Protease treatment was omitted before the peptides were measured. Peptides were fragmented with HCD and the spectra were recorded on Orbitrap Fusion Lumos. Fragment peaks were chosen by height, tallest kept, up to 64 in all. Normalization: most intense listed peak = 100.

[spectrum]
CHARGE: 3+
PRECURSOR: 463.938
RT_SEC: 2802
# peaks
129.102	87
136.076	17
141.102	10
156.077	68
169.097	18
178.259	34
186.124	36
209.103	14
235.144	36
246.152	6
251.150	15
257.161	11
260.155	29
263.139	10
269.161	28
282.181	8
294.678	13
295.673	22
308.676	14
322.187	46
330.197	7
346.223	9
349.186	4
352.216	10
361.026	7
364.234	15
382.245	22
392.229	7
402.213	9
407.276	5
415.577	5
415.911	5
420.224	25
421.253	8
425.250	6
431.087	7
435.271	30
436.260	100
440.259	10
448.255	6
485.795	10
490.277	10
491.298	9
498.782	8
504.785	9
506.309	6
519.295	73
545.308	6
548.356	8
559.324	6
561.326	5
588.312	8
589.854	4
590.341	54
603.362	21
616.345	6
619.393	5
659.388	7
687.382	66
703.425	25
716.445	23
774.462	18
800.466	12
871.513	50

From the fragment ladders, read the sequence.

The neutral mass is 1388.792 Da for the 3+ precursor at m/z 463.938.

y ladder as read from the C-terminus, with water plus a proton (19.018) as the base:
y1 156.077: +137.059 = H
y2 269.161: +113.084 = L/I
y3 382.245: +113.084 = L/I
y5 590.341: +208.096 = possibly A + H (order not shown)
y6 703.425: +113.084 = L/I
y7 774.462: +71.037 = A
Interval from the last y ion to the full peptide (MH+): 615.34 = a gap, left open

b series, read from the N-terminus, starting from a proton (1.007):
b 257.161: +256.154 = possibly K + Q (order not shown)
b 420.224: +163.063 = Y
b 519.295: +99.071 = V
b 616.345: +97.050 = P
b 687.382: +71.037 = A
b 800.466: +113.084 = L/I

These steps get as far as [256.154 Da]YVPAL[208.096 Da]LLH, leaving the gaps open. Any L could be I.

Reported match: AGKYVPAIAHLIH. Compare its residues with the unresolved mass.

- AGK: calculated 256.154, observed 256.154
- AH: calculated 208.096, observed 208.096
Calculated mass 1388.793 Da; observed 1388.792 Da.

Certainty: near certain
Peak labels: immonium Y at 136.076 | int(PA-CO) at 141.102 | y1 at 156.077 | int(PA) at 169.097 | int(GK) at 186.124 | int(AH) at 209.103 | int(YV-CO) at 235.144 | y2-H2O at 251.150 | b3 at 257.161 | y4^2 at 260.155 | int(YV) at 263.139 | y2 at 269.161 | int(PAI) at 282.181 | y5^2 at 295.673 | b6^2 at 308.676 | int(IAH) at 322.187 | int(GKY) at 349.186 | y6^2 at 352.216 | y3-H2O at 364.234 | y3 at 382.245 | a4 at 392.229 | b4-H2O at 402.213 | b4 at 420.224 | y11^3 at 421.253 | int(IAHL) at 435.271 | y12^3 at 440.259 | int(GKYV) at 448.255 | y9^2 at 485.795 | int(PAIAH) at 490.277 | a5 at 491.298 | b10^2 at 504.785 | b5 at 519.295 | b11^2 at 561.326 | y5 at 590.341 | int(PAIAHL) at 603.362 | b6 at 616.345 | a7 at 659.388 | b7 at 687.382 | y6 at 703.425 | y7 at 774.462 | b8 at 800.466